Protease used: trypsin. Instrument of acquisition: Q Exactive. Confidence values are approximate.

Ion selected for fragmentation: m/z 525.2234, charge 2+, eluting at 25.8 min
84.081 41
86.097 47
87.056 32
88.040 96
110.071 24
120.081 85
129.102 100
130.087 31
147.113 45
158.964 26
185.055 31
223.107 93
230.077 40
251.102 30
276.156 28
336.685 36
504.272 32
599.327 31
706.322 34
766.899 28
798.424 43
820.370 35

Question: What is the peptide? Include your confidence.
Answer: DNNSDDIEK (confidence 99%)

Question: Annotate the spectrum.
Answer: 84.081 (Imm-K-NH3), 86.097 (Imm-L/I), 87.056 (Imm-N), 88.040 (a1), 129.102 (y1-H2O), 130.087 (y1-NH3), 147.113 (y1), 230.077 (b2), 276.156 (y2), 504.272 (y4), 706.322 (y6), 820.370 (y7)

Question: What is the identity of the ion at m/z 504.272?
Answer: mz=504.272; ion=y4; description=the last 4 residues (DIEK), charge 1+

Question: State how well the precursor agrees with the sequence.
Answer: That is an error of +1.3 ppm, since the calculated m/z is 525.2227.

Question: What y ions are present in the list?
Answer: y1, y2, y4, y6 and y7.

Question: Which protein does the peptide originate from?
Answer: ATP-dependent permease MDL2, mitochondrial (MDL2, P33311), residues 743 to 751.